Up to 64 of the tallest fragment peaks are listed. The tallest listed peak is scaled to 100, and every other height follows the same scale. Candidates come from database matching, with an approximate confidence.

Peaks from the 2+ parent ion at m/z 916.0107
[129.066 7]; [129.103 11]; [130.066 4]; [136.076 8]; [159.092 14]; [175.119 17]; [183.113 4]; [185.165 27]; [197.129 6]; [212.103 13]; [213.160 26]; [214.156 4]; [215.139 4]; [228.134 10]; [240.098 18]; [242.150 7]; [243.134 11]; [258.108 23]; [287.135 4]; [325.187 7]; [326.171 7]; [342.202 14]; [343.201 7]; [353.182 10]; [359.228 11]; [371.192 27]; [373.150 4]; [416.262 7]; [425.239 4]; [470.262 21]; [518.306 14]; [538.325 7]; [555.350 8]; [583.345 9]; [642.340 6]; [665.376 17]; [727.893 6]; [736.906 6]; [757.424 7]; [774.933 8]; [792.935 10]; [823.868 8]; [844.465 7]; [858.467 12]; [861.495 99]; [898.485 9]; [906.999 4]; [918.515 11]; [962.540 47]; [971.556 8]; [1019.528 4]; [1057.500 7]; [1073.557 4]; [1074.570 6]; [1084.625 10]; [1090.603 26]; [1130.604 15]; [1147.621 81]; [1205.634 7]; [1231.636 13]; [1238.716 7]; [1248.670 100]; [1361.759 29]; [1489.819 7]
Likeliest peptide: VLEQLTGQTPVFSK[Carbamidomethyl]AR - medium
Measured neutral mass: 1830.007 Da
Assignments: 1248.670 y11, 861.495 y7, 1147.621 y10, 962.540 y8, 1361.759 y12, 185.165 a2, 371.192 internal-LEQ, 213.160 b2, 1090.603 y9, 258.108 internal-EQ, 470.262 b4, 240.098 internal-EQ-H2O, 175.119 y1, 665.376 y5, 1130.604 y10-NH3, 518.306 y4, 342.202 b3, 1231.636 y11-NH3, 243.134 internal-LE, 353.182 internal-LEQ-H2O, 583.345 b5, 555.350 a5, 1489.819 y13, 844.465 y7-NH3, 325.187 internal-QLT-H2O, 242.150 internal-QL, 343.201 internal-QLT, 736.906 y13-NH3++, 197.129 internal-PV, 215.139 internal-LT, 214.156 internal-QL-CO, 906.999 precursor-H2O++, 287.135 internal-TGQ

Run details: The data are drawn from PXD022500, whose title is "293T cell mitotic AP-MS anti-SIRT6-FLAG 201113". The specimen is from Homo sapiens. Experimental condition: strain: HEK293T; material: cells; treatment: paclitaxel (mitotic arrest); time: mitosis; medium: DMEM with 10% fetal bovine serum; extract: anti-FLAG immunoprecipitation, in-gel digest. Enzymatic digestion was performed using trypsin. MS instrument: Q Exactive HF | fragmentation: HCD.